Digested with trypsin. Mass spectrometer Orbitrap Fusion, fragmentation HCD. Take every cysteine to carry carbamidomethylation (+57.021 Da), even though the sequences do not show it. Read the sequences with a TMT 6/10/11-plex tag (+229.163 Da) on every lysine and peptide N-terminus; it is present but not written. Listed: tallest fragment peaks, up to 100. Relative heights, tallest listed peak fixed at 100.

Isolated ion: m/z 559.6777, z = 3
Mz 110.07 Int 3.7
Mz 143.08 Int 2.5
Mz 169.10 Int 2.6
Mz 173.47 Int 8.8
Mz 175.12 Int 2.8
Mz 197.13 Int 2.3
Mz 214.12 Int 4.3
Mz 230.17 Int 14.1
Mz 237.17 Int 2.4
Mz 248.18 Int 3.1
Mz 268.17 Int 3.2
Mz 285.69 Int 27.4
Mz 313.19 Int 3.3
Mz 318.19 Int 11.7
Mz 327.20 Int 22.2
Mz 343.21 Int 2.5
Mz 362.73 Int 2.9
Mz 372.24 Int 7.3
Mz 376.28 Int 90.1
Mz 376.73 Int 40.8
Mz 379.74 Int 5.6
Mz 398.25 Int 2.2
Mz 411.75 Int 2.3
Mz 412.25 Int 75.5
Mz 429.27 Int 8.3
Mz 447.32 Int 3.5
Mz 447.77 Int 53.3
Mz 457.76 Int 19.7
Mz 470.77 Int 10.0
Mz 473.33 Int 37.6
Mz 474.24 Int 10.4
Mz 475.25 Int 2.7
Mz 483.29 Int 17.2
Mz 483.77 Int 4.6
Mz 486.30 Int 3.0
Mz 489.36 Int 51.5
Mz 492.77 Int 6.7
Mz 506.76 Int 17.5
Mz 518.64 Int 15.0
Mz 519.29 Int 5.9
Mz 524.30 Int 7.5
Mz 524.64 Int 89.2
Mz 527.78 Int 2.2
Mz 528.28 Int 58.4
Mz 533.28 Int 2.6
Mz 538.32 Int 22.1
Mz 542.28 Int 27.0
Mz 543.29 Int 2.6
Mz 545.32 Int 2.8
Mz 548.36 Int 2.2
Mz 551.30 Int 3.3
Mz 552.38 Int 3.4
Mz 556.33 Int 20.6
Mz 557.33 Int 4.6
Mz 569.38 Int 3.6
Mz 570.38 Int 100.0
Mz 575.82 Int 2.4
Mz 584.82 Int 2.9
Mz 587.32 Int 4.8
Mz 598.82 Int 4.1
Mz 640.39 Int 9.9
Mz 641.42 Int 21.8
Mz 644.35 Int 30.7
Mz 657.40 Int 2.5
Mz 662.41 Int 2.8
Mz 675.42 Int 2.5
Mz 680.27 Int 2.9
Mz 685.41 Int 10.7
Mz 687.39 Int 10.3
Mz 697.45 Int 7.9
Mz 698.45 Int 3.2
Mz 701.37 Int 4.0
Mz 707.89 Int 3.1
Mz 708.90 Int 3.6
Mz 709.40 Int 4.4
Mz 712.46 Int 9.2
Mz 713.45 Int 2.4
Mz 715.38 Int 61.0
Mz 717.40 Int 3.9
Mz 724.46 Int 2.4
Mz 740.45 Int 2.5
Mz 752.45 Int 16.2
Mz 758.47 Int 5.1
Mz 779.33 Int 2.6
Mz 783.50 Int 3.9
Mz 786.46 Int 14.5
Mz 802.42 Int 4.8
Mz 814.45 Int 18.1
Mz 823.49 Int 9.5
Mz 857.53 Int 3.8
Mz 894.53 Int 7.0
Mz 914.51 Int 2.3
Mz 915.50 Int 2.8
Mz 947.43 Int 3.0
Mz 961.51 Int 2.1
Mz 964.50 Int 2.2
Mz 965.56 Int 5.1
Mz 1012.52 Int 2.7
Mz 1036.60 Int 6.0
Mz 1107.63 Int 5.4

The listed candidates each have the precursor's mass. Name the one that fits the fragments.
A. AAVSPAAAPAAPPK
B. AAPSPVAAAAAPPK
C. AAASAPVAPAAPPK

Final answer: B, AAPSPVAAAAAPPK.

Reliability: 0.99
Explained peaks:
214.12	internal AAA
230.17	tag ion
237.17	y2^2
268.17	internal PVA
285.69	y3^2
372.24	b2
376.28	y1
473.33	y2
538.32	b4-H2O
556.33	b4
570.38	y3
641.42	y4
712.46	y5
724.46	a6
752.45	b6
783.50	y6
823.49	b7
894.53	b8
965.56	b9
1036.60	b10
1107.63	b11